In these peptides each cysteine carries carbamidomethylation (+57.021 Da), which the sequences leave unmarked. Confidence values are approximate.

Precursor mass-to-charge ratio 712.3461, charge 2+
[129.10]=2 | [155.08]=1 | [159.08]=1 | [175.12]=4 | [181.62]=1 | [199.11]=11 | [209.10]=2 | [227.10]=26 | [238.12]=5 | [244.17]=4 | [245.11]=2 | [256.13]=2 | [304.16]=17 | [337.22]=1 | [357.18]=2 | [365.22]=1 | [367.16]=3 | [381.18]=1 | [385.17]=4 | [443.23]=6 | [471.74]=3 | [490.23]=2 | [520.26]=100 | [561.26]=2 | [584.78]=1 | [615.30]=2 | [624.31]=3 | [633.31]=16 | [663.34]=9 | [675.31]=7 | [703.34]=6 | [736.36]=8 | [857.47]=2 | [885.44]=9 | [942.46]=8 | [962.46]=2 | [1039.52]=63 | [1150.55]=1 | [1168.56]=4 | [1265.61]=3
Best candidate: GTPEPGPINAADER
Posterior probability: 99%
PTMs: none
Calculated monoisotopic mass: 1422.6739 Da
Explained intensity: 90%
Backbone bonds with an ion: 10 of 13
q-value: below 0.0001
From protein: Aspartyl aminopeptidase (Dnpep, A0A9J7F7L7)
Residues: 202-215
Species: Cricetulus griseus
Stretches of unproven order: G1-T2, P7-I8, A11-D12
Explained peaks:
y10++: 520.26
y10: 1039.52
internal-PE: 227.10
y2: 304.16
y12++: 633.31
internal-TP: 199.11
y8: 885.44
y9: 942.46
y6: 675.31
y8++: 443.23
prec-H2O++: 703.34
b3-H2O: 238.12
y1: 175.12
b4: 385.17
y11: 1168.56
y12: 1265.61
y12-H2O++: 624.31
b4-H2O: 367.16
y9++: 471.74
y5: 561.26
y4: 490.23
b3: 256.13
a4: 357.18
internal-PGPI: 365.22
internal-PG: 155.08
internal-PEPG: 381.18
y11++: 584.78
y11-H2O: 1150.55
b2: 159.08

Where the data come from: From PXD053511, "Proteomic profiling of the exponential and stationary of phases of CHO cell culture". The sample under study is from Cricetulus griseus. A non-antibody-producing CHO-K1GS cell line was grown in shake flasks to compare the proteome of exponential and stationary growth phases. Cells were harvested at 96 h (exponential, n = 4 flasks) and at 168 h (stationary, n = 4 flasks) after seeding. Recorded for this sample: strain: CHO-K1GS (non-antibody producing); material: cell pellet; medium: CD FortiCHO with 4 mM L-glutamine; treatment: cycloheximide before harvest; dose: 100 µg/ml for 5 min; time: 96 h (exponential phase). Digestion: trypsin. Acquisition: HCD on Orbitrap Eclipse.